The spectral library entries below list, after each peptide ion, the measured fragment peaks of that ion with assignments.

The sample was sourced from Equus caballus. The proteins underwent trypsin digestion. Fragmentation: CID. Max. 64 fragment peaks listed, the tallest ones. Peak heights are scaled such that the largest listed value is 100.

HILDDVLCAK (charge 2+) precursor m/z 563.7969
84.082 71
86.095 13 imm L/I
87.055 16
110.072 18 imm H
122.081 27
129.103 59
130.087 30 y1-NH3
147.112 28 y1
173.127 21
213.574 28
217.136 36
223.155 46 a2
224.154 30
245.130 87
250.116 29
251.149 100 b2
251.430 17
257.184 25
277.149 27
328.186 26 internal-DVL
346.226 40 b3-H2O
358.215 11
359.085 25
361.802 22
364.232 31 b3
377.215 26
394.382 16
411.220 10
416.210 9
441.333 20
443.135 32
449.746 78
456.737 20
479.256 87 b4
486.324 23
489.229 47
502.237 23
504.277 31
518.244 11
533.306 52 y5
536.208 44
547.342 15
555.788 71
558.662 45
559.262 16
573.258 20
576.282 42 b5-H2O
594.286 11 b5
595.298 69
596.321 28
605.339 32
637.317 32
659.875 24
763.356 11 y7
764.304 41
768.382 36
876.437 94 y8
881.467 31
963.420 9
981.127 20
995.546 32
1006.546 51
1288.478 16
1438.145 26
Est. probability: 98%